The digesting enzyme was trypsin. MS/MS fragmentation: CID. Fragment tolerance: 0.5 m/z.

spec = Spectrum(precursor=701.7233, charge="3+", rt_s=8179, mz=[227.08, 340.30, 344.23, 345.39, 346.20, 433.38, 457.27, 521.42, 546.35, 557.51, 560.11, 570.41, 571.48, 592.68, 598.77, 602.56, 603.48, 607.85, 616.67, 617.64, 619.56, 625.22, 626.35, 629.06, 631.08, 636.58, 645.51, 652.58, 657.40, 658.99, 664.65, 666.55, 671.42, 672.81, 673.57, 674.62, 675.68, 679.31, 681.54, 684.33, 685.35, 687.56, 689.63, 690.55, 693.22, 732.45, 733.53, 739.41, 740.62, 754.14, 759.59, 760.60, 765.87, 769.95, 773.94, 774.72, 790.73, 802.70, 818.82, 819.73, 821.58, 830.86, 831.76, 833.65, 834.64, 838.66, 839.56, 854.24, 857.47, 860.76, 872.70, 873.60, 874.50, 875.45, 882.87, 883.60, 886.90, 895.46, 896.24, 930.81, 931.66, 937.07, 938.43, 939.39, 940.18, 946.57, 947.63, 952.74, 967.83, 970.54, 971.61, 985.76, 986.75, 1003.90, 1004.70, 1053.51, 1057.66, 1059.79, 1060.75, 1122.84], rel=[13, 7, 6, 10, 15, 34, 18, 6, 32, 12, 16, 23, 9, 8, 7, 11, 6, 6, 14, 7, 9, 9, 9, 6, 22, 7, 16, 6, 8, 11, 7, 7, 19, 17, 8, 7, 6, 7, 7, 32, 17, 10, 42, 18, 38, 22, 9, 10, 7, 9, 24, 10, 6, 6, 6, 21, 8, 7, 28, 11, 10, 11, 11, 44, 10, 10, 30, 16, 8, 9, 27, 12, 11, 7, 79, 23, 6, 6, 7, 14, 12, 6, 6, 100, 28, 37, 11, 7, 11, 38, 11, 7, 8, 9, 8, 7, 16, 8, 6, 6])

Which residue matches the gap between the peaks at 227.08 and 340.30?
That is a gap of 113.22, so it matches leucine or isoleucine (L/I) (residue mass 113.08).

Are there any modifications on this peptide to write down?
No modification to report.

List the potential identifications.
* PEIGAGNTLQHLLSDIVVAR - 99%

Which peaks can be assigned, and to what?
939.39  y18 2+
882.87  y17 2+
546.35  y15 3+
818.82  y15 2+
872.70  y8
759.59  y7
560.11  b11 2+
854.24  y16 2+
616.67  b12 2+
227.08  b2
873.60  y8 13C
557.51  y5
830.86  b16 2+
345.39  y3
760.60  y7 13C
626.35  y11 2+
1003.90  y19 2+
985.76  y9
340.30  b3
1122.84  y10
773.94  b15 2+

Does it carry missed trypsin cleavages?
It has none.

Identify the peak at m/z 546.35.
Ion: y15 3+. m/z: 546.35. Corresponds to the last 15 residues (GNTLQHLLSDIVVAR), charge 3+.

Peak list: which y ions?
y3, y5, y7, y8, y9, y10, y11, y15, y16, y17, y18 and y19.